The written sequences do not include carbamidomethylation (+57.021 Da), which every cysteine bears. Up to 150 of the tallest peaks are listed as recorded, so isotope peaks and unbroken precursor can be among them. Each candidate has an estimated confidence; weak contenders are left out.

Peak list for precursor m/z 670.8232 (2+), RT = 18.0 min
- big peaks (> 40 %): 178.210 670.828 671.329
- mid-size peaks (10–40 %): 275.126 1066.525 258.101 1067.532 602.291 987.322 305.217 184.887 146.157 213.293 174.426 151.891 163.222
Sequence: HHPEHMSGRPR - 0.60 / other - 0.40
Observed mass: 1339.632 Da
Fragment assignments:
m/z 275.126: b2
m/z 602.291: y10 2+
m/z 670.828: precursor 2+
m/z 671.329: precursor 2+ M+1
m/z 1066.525: y9
m/z 1067.532: y9 M+1

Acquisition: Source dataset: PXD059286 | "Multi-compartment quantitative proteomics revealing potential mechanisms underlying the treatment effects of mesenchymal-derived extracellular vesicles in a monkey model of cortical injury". The sample was prepared from Macaca mulatta. The sample: material: depleted plasma; health: cortical injury of primary motor cortex; time: 14 days after injury (before second infusion). Proteolytic enzyme: trypsin. Fragmentation by HCD; spectra measured on Orbitrap Fusion Lumos.